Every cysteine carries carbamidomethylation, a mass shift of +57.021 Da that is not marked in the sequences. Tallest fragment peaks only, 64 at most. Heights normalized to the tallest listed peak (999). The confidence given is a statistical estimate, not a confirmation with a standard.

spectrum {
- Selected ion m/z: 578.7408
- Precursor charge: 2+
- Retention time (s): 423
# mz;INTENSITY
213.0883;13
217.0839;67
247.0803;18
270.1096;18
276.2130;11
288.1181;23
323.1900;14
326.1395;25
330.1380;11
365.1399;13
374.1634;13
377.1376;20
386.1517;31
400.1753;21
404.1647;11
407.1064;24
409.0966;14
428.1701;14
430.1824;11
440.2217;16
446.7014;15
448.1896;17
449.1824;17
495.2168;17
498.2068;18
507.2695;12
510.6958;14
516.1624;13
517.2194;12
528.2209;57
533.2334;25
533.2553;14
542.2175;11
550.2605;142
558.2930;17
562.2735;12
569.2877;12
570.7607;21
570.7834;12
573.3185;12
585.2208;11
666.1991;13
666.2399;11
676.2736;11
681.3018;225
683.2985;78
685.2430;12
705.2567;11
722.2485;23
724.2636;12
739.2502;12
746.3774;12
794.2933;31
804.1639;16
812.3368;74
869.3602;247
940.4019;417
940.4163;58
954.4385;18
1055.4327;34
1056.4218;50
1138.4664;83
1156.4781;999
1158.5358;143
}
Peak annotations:
precursor: 1156.4781
y8: 940.4019
y7: 869.3602
y5: 681.3018
y4: 550.2605
y6: 812.3368
b2: 217.0839
y9(2+): 528.2209
y9: 1055.4327
y4-17: 533.2334
int MDC: 407.1064
b7: 722.2485
b3: 288.1181
b3-18: 270.1096
Potential peptides: {"TDAGMMDCKK": "almost certain, 99%"}
Calculated monoisotopic mass: 1155.4723 Da; Precursor mass error: -4.5 ppm; Matched intensity: 69%; Bond coverage: 7 of 9; Protein: Elongation factor Ts (tsf, B2UPX5); Taxon: Akkermansia muciniphila; Order taken from the database: C8-K10

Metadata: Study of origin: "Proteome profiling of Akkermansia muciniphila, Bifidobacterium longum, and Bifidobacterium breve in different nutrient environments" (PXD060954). Sample organism: Akkermansia muciniphila ATCC BAA-835. Enzyme used for proteolysis: trypsin. Spectra from timsTOF Pro.